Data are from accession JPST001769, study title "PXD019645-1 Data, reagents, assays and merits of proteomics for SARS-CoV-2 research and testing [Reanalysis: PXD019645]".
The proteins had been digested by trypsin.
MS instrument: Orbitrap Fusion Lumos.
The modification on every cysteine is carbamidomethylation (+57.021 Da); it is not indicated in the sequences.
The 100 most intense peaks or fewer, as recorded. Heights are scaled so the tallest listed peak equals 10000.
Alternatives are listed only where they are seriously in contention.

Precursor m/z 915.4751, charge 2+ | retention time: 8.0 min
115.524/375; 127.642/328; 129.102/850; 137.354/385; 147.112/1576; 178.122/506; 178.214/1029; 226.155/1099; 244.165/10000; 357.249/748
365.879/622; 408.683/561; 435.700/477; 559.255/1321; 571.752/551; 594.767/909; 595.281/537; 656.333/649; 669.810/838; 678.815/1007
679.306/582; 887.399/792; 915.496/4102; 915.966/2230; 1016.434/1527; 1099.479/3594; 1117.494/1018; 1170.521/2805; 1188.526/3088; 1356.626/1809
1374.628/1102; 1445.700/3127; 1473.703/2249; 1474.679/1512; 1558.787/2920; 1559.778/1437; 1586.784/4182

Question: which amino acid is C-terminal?
The residue is lysine (K).

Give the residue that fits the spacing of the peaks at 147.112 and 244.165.
The residue mass of proline (P) is 97.053, which matches the gap of 97.053.

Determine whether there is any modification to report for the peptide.
No, nothing to report.

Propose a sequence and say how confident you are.
IRQEECAETAVSVIPK
Confidence: very high, 99%
Also possible: -

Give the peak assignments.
[(244.165, "y(2)"), (1586.784, "b(14)"), (1099.479, "b(9)-H2O"), (1445.700, "a(13)"), (1188.526, "b(10)"), (1558.787, "a(14)"), (1170.521, "b(10)-H2O"), (1473.703, "b(13)"), (1356.626, "b(12)-H2O"), (147.112, "y(1)"), (1016.434, "b(8)"), (1559.778, "a(14) isotope"), (559.255, "b(9) 2+"), (1374.628, "b(12)"), (226.155, "y(2)-H2O"), (1117.494, "b(9)"), (678.815, "b(12)-H2O 2+"), (594.767, "b(10) 2+"), (129.102, "y(1)-H2O"), (887.399, "b(7)"), (357.249, "y(3)"), (656.333, "b(5)"), (679.306, "b(12)-NH3 2+")]

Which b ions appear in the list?
b5, b7, b8, b9, b10, b12, b13 and b14.

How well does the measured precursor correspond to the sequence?
The error is +0.2 ppm, given a calculated m/z of 915.4749.

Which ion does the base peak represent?
The ion observed at m/z 244.165 is y(2). It represents the last 2 residues (PK), charge 1+.